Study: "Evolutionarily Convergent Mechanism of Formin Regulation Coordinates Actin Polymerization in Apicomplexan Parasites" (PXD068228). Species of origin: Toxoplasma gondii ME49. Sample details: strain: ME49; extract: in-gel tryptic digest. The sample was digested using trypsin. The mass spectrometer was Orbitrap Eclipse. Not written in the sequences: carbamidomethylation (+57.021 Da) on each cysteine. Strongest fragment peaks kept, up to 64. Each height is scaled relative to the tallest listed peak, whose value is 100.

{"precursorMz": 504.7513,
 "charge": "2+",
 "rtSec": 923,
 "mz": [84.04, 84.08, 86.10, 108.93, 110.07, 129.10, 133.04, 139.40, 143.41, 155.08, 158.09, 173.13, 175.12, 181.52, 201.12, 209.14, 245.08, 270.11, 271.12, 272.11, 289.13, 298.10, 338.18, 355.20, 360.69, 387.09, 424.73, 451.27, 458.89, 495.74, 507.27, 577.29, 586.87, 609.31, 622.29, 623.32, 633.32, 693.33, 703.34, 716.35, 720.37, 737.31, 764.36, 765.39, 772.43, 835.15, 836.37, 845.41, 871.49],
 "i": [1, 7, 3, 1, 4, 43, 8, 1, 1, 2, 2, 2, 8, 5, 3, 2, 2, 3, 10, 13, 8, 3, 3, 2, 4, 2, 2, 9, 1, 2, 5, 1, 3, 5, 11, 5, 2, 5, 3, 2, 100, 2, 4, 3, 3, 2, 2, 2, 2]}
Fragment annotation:
immonium K-NH3	84.08
immonium L/I	86.10
a1	133.04
int PG	155.08
y1-NH3	158.09
y1	175.12
int PGD	270.11
b2-H2O	271.12
b2-NH3	272.11
b2	289.13
y2	338.18
y6 2+	360.69
y7 2+	424.73
y3	451.27
precursor-H2O 2+	495.74
y5	623.32
y6-NH3	703.34
y6	720.37
Suggested sequence: CKPGDLYR (confidence 0.99)
Calculated monoisotopic mass: 1007.4859 Da; Organism: Toxoplasma gondii; Precursor neutral mass: 1007.488 Da